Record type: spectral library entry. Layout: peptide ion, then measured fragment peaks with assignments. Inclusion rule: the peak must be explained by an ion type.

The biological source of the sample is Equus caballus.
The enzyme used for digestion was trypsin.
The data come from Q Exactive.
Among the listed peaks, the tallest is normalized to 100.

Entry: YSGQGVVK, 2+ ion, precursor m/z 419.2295
(136.076, 100%) <imm. Y>
(129.103, 14%) <y1-H2O>
(674.386, 13%) <y7>
(223.109, 11%) <a2>
(147.113, 8%) <y1>
(130.087, 7%) <y1-NH3>
(587.355, 6%) <y6>
(246.182, 6%) <y2>
(330.142, 5%) <int(SGQG)>
(402.272, 5%) <y4>
(342.177, 4%) <int(GQGV)>
(186.088, 4%) <int(GQ)>
(243.109, 3%) <int(GQG)>
(251.104, 2%) <b2>
Estimated probability: 99%